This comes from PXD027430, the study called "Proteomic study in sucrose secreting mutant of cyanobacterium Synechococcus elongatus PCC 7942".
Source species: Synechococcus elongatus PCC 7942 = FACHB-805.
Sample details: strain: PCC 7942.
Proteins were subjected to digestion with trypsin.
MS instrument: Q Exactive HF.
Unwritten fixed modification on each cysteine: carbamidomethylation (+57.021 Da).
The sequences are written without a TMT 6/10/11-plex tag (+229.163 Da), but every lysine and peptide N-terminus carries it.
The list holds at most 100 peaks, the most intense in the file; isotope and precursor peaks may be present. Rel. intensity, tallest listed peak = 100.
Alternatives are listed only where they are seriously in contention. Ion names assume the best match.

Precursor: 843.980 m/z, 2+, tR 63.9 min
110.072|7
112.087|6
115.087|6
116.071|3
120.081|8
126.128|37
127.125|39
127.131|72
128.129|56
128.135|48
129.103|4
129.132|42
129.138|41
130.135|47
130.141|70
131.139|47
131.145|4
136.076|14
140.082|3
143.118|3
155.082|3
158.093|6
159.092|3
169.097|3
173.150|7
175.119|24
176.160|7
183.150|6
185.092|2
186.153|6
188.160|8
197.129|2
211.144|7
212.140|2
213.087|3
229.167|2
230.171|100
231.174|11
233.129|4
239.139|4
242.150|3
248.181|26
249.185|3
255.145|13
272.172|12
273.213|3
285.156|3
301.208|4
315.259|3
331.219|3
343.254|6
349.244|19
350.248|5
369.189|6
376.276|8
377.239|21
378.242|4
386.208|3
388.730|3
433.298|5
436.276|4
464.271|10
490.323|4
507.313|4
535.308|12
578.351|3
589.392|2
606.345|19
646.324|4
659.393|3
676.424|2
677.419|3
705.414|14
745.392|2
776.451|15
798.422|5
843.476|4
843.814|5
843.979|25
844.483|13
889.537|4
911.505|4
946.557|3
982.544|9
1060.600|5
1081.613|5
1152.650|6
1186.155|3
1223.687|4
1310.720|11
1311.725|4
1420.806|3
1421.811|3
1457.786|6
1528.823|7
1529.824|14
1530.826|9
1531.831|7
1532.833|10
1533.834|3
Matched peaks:
y1 +R 175.119
y2 +P 272.172
y7 798.422
y8 +L 911.505
y9 +A 982.544
y10 +V 1081.613
y11 +A 1152.650
y12 +A 1223.687
y13 +S 1310.720
b1 +F 377.239
b2 +S 464.271
b3 +A 535.308
b4 +A 606.345
b5 +V 705.414
b6 +A 776.451
b7 +L 889.537
b8 +G 946.557
b9 +N 1060.600
y1-NH3 158.093
y2-NH3 255.145
y3-NH3 369.189
a1 349.244
a2 436.276
a3 507.313
a4 578.351
a5 677.419
p^2 843.979
int(AAV) 242.150
int(LGN) 285.156
imm. R-NH3 112.087
imm. F 120.081
whole tag 230.171
reporter 126.128
reporter 127.125
reporter 127.131
reporter 128.129
reporter 128.135
reporter 129.132
reporter 129.138
reporter 130.135
reporter 130.141
reporter 131.139
reporter 131.145
whole tag M+1 231.174
a1 M+1 350.248
b1 M+1 378.242
p^2 M+1 844.483
y13 M+1 1311.725
Likeliest peptide: FSAAVALGNLQNPR
Est. probability: 0.99
Also possible: none
Calculated monoisotopic mass: 1685.9416 Da
Share of listed intensity explained: 78%
Bonds covered: 11 of 13
Protein: PBS lyase HEAT-like repeat (Synpcc7942_1721, Q31MG8)
Protein positions: 117-130
Stretches of unproven order: L10-N12